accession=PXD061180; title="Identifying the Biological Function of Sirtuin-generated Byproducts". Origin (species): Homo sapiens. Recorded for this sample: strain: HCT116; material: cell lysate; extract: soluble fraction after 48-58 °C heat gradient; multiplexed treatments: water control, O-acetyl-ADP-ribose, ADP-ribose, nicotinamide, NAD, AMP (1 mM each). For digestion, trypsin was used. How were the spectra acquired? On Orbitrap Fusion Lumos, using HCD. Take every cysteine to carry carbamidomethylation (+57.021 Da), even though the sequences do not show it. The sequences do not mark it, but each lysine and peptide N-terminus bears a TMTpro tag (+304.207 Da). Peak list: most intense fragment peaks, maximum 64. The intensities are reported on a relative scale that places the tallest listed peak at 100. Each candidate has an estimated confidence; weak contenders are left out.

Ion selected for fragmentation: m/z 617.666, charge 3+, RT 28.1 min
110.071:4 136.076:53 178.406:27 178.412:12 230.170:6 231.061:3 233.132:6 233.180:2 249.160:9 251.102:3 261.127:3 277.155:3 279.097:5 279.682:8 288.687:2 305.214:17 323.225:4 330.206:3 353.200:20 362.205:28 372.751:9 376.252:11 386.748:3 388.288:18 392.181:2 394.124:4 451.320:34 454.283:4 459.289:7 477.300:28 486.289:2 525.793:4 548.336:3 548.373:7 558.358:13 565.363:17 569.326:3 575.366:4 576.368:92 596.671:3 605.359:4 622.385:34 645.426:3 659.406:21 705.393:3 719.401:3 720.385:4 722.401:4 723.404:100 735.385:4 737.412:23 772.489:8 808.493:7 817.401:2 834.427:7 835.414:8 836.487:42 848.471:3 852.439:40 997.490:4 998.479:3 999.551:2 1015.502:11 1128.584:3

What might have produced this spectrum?
ATVM[+15.9949]LYDDGNK
Conf.: 99%

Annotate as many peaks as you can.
{"723.404": "b4", "576.368": "b3", "136.076": "imm(Y)", "836.487": "b5", "852.439": "y5", "451.320": "y1", "622.385": "y3", "477.300": "b2", "737.412": "y4", "659.406": "b4-CH4SO", "305.214": "cleaved tag", "565.363": "y2", "558.358": "b3-H2O", "376.252": "b1", "1015.502": "y6", "249.160": "LY-CO internal", "772.489": "b5-CH4SO", "835.414": "y5-NH3", "808.493": "a5", "834.427": "y5-H2O", "548.373": "a3", "459.289": "b2-H2O", "233.132": "M[+15.9949]L-CO internal", "279.097": "YD internal", "720.385": "y4-NH3", "605.359": "y3-NH3", "394.124": "YDD internal", "997.490": "y6-H2O", "719.401": "y4-H2O", "1128.584": "y7", "705.393": "b4-H2O", "231.061": "DD internal", "261.127": "M[+15.9949]L internal", "548.336": "y2-NH3", "277.155": "LY internal", "251.102": "YD-CO internal", "998.479": "y6-NH3", "392.181": "LYD internal", "999.551": "b6"}

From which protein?
Vasodilator-stimulated phosphoprotein (VASP, P50552), residues 11 to 21.

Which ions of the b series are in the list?
b1, b2, b3, b4, b5 and b6.